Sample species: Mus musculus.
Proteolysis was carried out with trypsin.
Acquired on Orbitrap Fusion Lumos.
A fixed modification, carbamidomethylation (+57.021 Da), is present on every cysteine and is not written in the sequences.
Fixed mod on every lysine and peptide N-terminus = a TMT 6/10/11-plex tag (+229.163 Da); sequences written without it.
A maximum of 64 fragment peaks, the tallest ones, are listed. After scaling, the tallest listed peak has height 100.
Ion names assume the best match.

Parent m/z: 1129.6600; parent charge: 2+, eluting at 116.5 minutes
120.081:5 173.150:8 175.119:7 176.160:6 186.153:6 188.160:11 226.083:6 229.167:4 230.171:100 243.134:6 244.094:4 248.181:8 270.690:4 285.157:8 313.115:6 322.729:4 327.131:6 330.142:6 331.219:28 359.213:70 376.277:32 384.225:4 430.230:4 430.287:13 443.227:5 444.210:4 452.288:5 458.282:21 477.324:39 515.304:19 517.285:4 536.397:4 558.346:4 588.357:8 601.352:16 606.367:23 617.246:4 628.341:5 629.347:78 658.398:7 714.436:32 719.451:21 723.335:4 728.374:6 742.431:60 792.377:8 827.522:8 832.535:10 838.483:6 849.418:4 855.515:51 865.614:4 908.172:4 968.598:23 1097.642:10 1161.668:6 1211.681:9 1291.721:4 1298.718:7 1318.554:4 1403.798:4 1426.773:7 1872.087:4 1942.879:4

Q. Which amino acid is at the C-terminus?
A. Lysine (K)

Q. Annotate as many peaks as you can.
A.
226.08 internal EN-H2O
230.17 whole tag
243.13 internal LE
244.09 internal EN
285.16 internal GNL
330.14 internal NSQ
331.22 a1
359.21 b1
376.28 y1
384.23 internal VGNL
430.29 a2
443.23 internal NSQL
444.21 internal LENS
458.28 b2
477.32 y2
515.30 b3
588.36 y3-H2O
601.35 a4
606.37 y3
629.35 b4
714.44 a5
719.45 y4
742.43 b5
827.52 a6
832.54 y5
838.48 b6-NH3
855.52 b6
968.60 b7
1097.64 b8
1161.67 y8
1211.68 b9
1298.72 b10
1403.80 y10
1426.77 b11

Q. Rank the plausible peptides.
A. {"EVGNLLLENSQLLETK": "firm, 99%"}

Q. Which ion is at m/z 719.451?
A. The ion y4 accounts for m/z 719.451: the last 4 residues (LETK), charge 1+.